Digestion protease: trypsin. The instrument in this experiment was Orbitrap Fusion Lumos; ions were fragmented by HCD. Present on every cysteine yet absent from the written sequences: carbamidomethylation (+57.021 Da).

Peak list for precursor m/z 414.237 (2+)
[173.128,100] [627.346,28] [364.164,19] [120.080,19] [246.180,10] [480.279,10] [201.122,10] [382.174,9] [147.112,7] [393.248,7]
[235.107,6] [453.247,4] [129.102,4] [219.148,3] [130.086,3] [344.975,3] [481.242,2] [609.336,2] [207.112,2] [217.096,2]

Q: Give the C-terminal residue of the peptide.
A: It is lysine (K).

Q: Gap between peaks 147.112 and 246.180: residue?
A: Spacing 99.068 -> valine (V), residue mass 99.068.

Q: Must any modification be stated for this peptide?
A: No modifications to list.

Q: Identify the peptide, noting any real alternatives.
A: SLFSFVK
Probability correct: 0.99

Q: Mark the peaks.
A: 120.080 immonium F | 129.102 y1-18 | 130.086 y1-17 | 147.112 y1 | 173.128 a2 | 201.122 b2 | 207.112 FS-28 internal | 217.096 FS-18 internal | 235.107 FS internal | 246.180 y2 | 364.164 FSF-18 internal | 382.174 FSF internal | 393.248 y3 | 480.279 y4 | 481.242 FSFV internal | 609.336 y5-18 | 627.346 y5

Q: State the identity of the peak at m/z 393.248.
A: m/z: 393.248 | Ion: y3 | Description: the last 3 residues (FVK), charge 1+